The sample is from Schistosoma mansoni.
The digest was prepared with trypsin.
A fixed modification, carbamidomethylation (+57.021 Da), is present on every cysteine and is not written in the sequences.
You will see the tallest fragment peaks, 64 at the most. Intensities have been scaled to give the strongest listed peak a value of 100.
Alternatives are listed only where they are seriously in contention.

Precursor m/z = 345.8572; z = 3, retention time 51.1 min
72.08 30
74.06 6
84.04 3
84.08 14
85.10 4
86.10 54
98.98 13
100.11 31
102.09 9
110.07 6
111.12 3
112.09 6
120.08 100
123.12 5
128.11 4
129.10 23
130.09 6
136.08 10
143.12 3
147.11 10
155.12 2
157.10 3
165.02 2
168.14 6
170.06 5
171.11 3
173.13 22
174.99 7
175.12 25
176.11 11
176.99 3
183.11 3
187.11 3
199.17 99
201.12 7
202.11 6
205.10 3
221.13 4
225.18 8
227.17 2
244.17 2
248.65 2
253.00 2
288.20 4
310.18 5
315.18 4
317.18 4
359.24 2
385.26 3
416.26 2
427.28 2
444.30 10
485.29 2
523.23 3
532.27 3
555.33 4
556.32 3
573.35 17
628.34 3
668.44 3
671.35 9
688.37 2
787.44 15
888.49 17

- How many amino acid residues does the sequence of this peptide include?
  8 residues in total.

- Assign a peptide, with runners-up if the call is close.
  FTVDELRR (prob. 99%)

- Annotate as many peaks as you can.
  72.08: imm V | 74.06: imm T | 84.04: imm E-18 | 86.10: imm L/I | 112.09: imm R-17 | 120.08: imm F | 173.13: int. TV-28 | 175.12: y1 | 183.11: int. TV-18 | 201.12: int. TV | 221.13: a2 | 427.28: y3-17 | 444.30: y3 | 555.33: y4-18 | 556.32: y4-17 | 573.35: y4 | 671.35: y5-17 | 688.37: y5 | 787.44: y6 | 888.49: y7

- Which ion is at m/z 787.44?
  The ion y6 gives the peak at m/z 787.44; it corresponds to the last 6 residues (VDELRR), charge 1+.